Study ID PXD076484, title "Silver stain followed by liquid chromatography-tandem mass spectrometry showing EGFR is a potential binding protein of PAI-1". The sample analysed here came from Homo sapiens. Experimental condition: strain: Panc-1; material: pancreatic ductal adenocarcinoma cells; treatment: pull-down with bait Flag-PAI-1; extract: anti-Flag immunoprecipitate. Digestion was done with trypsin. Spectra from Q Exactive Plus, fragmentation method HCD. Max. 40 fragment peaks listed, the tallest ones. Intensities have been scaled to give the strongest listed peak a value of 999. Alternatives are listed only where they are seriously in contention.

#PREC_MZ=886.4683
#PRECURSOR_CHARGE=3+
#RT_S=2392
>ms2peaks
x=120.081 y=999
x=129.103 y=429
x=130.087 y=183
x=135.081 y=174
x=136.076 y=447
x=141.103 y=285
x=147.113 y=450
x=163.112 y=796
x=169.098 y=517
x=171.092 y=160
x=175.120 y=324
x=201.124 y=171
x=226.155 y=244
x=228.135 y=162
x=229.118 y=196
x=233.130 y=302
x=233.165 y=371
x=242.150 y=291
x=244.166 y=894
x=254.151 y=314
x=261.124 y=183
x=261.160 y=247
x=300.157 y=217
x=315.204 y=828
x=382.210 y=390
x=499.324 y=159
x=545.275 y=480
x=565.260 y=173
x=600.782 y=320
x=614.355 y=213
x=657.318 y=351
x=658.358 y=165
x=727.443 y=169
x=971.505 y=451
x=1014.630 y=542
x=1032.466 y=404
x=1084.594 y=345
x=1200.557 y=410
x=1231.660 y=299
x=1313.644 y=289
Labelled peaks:
Imm-F	120.081
y1-H2O	129.103
y1-NH3	130.087
AP-CO internal	141.103
y1	147.113
AP internal	169.098
ID-CO internal	201.124
y2-H2O	226.155
ID internal	229.118
a2	233.130
IF-CO internal	233.165
y2	244.166
b2	261.124
IF internal	261.160
LDA internal	300.157
y3	315.204
y5	499.324
b10²⁺	565.260
b11²⁺	600.782
y6	614.355
b12²⁺	657.318
y7	727.443
y9	971.505
b9	1032.466
y10	1084.594
b11	1200.557
y11	1231.660
b12	1313.644
Candidates:
1) (ac)-AFEEAEKNAPAIIFIDELDAIAPK (75%)